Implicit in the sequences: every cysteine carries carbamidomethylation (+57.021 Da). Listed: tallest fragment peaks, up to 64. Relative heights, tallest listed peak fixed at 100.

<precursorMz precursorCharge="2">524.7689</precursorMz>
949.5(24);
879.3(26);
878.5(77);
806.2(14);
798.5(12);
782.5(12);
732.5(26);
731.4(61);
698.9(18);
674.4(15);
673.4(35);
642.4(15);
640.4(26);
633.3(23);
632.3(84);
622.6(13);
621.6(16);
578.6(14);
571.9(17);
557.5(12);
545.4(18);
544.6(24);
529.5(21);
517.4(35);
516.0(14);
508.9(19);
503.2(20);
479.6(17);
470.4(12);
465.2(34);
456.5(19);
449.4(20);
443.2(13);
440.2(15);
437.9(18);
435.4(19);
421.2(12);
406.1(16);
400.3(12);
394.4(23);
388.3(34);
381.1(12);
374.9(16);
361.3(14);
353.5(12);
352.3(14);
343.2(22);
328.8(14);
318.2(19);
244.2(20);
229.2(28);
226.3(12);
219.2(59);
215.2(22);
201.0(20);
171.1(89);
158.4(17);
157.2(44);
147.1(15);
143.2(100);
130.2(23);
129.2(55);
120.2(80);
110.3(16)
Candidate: VAFVDESGPK (prob. 99%)
PTMs: none | Formula: C47H73N11O16 | Error: -0.4 ppm | Intensity explained: 47% | Taxon: Methylorubrum extorquens | Observed mass: 1047.523 Da
Peaks accounted for: {"imm F": 120.2, "y1-H2O": 129.2, "a2": 143.2, "y1": 147.1, "b2": 171.1, "y2": 244.2, "b3": 318.2, "y4": 388.3, "p-H2O^2": 516.0, "y5": 517.4, "y6": 632.3, "y6 M+1": 633.3, "y7": 731.4, "y7 M+1": 732.5, "y8": 878.5, "y8 M+1": 879.3, "y9": 949.5}

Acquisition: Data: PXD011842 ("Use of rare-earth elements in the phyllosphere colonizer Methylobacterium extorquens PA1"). Sample from Methylorubrum extorquens PA1. Recorded for this sample: strain: PA1; material: bacterial cells. Digestion enzyme: trypsin. Instrument and fragmentation method: Orbitrap Fusion, HCD. The fragment scans are low resolution (about ±0.5 m/z).